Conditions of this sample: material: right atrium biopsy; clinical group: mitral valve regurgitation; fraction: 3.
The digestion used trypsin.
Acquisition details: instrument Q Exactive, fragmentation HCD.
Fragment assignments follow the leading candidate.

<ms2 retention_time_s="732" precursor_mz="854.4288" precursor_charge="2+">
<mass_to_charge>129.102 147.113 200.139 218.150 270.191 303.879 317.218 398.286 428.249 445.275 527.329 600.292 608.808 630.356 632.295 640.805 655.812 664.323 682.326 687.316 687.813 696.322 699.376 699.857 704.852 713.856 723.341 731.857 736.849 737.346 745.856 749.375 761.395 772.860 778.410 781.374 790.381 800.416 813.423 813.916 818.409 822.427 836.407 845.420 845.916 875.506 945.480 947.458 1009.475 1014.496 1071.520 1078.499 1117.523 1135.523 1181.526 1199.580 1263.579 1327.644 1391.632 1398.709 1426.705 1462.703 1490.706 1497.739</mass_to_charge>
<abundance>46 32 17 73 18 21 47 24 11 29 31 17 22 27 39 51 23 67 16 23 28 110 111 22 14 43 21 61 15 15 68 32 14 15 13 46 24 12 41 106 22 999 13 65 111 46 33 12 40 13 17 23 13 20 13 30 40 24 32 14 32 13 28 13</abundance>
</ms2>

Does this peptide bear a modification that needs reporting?
Yes, modified as follows: oxidation on M8.

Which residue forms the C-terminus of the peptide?
K (lysine).

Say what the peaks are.
- y1 +K, 147.11
- y2 +A, 218.15
- y3 +V, 317.22
- y4 +Q, 445.28
- y6 +GQ, 630.36
- y7 +M, 761.40
- y9 +TM[Oxidation], 1009.48
- y11 +GD, 1181.53
- b2 +RL, 270.19
- b3 +K, 398.29
- b4 +E, 527.33
- b6 +GD, 699.38
- b7 +T, 800.42
- b8 +M[Oxidation], 947.46
- b9 +M, 1078.50
- b10 +G, 1135.52
- b11 +Q, 1263.58
- b11++, 632.30
- b12 +Q, 1391.63
- b12++, 696.32
- b13 +V, 1490.71
- b13++, 745.86
- b14++ +A, 781.37
- y1-H2O, 129.10
- y2-H2O, 200.14
- y4-NH3, 428.25
- y9-CH4SO, 945.48
- y11-CH4SO, 1117.52
- b9-CH4SO, 1014.50
- b10-CH4SO, 1071.52
- b11-CH4SO, 1199.58
- b12-CH4SO, 1327.64
- b12-H2O++, 687.32
- b12-NH3++, 687.81
- b13-CH4SO, 1426.71
- b13-H2O++, 736.85
- b13-NH3++, 737.35
- b14-CH4SO, 1497.74
- b14-NH3++, 772.86
- a13, 1462.70
- prec-CH4SO++, 822.43
- prec-H2O++, 845.42
- prec-NH3++, 845.92

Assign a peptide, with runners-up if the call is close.
#1 RLKEGDTM[Oxidation]MGQQVAK	0.99

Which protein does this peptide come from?
Prostaglandin reductase 1 (PTGR1, Q14914), residues 56 to 70.